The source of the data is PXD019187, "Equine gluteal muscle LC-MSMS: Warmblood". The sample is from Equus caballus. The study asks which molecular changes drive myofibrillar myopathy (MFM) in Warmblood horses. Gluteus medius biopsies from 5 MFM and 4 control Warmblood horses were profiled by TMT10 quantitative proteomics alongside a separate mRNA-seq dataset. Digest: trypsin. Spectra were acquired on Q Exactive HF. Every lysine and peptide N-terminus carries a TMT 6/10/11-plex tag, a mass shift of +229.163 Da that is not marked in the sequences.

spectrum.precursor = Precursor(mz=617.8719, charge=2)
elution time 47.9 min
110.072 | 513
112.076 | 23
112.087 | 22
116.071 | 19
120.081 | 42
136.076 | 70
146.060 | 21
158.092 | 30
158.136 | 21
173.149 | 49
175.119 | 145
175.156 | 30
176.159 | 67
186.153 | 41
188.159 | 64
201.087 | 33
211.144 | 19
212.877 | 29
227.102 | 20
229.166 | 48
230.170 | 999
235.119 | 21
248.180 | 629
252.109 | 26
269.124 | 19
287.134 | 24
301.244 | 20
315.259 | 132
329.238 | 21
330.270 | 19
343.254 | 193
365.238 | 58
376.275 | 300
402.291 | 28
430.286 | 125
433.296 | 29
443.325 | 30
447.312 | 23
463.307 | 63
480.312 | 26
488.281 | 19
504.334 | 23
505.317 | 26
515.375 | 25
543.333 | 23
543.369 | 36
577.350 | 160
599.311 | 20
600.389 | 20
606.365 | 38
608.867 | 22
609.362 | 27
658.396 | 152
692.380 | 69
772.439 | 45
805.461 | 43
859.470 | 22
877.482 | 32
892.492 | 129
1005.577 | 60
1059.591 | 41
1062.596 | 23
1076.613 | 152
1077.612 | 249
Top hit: LSIDNSK (confidence 99%)
Molecular formula: C48[13C]8H97N11[15N]2O17
Bonds covered: 6 of 6
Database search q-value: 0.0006
Source protein: Titin (TTN, A0A5F5PKC5)
Protein's organism: Equus caballus
Measured neutral mass: 1233.729 Da
Residues the ladder does not order: none
Fragment annotation:
- 230.170: tag ion
- 315.259: a1
- 343.254: b1
- 376.275: y1
- 402.291: a2
- 430.286: b2
- 463.307: y2
- 515.375: a3
- 543.369: b3
- 577.350: y3
- 608.867: precursor-18^2
- 609.362: precursor-17^2
- 658.396: b4
- 692.380: y4
- 772.439: b5
- 805.461: y5
- 859.470: b6
- 892.492: y6